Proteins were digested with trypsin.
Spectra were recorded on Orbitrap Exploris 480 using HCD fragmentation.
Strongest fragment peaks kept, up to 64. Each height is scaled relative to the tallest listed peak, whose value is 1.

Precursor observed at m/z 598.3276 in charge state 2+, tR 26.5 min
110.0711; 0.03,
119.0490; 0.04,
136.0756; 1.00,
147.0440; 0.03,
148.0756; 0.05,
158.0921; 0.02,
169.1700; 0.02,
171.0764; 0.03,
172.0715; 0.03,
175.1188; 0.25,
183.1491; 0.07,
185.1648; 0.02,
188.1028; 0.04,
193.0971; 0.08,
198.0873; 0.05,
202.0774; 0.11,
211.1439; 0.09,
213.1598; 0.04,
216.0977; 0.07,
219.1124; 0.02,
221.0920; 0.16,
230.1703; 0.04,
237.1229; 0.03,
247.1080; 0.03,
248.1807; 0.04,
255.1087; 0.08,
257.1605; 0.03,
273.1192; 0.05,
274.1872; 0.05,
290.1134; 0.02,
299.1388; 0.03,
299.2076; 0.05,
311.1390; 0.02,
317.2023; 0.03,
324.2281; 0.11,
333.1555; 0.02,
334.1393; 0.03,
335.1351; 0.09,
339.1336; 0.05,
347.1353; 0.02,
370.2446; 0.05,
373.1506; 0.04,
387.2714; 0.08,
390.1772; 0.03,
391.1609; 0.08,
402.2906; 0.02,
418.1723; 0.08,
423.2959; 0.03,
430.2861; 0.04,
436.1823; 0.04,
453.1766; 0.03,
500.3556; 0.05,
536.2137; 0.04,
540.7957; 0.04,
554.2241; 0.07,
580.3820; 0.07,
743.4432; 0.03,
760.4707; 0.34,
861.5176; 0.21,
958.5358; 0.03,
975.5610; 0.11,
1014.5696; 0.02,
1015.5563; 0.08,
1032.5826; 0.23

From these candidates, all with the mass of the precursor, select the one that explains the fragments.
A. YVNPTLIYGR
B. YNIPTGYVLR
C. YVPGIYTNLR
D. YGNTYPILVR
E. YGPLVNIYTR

Which one? D, YGNTYPILVR.

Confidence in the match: 0.99
Annotated peaks: 136.0756 is immonium Y, 158.0921 is y1-NH3, 172.0715 is GN internal, 175.1188 is y1, 183.1491 is PI-CO internal, 185.1648 is LV-CO internal, 188.1028 is NT-CO internal, 193.0971 is a2, 198.0873 is NT-H2O internal, 211.1439 is PI internal, 213.1598 is LV internal, 216.0977 is NT internal, 221.0920 is b2, 255.1087 is GNT-H2O internal, 257.1605 is y2-NH3, 273.1192 is GNT internal, 274.1872 is y2, 299.2076 is y5^2, 324.2281 is PIL internal, 335.1351 is b3, 370.2446 is y3-NH3, 387.2714 is y3, 418.1723 is b4-H2O, 423.2959 is PILV internal, 436.1823 is b4, 500.3556 is y4, 580.3820 is y5-NH3, 743.4432 is y6-NH3, 760.4707 is y6, 861.5176 is y7, 958.5358 is y8-NH3, 975.5610 is y8, 1014.5696 is y9-H2O, 1015.5563 is y9-NH3, 1032.5826 is y9